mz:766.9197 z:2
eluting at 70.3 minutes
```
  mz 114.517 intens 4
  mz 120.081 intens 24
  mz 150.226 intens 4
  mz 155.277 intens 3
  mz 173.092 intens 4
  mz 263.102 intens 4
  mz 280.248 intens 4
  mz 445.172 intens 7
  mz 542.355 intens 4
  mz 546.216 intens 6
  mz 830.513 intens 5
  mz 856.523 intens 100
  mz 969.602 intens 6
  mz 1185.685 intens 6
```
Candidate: EAFDTLPITLISGR 60%; else none of these 40%
Precursor neutral mass: 1531.825 Da
Marked peaks:
856.52	y8
969.60	y9
1185.69	y11
445.17	b4-H2O
546.22	b5-H2O
173.09	a2
263.10	FD internal
120.08	Imm-F

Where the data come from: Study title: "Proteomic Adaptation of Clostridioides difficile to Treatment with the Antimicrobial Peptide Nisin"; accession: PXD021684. Organism of origin: Clostridioides difficile 630. The sample: strain: 630Δerm; genotype: wild type; material: cells; medium: brain heart infusion; treatment: none (control, before nisin); time: 0 min; extract: membrane fraction; method: Q Exactive, top10 DDA. The protein sample was treated with trypsin for digestion. Tandem mass spectra were obtained by HCD.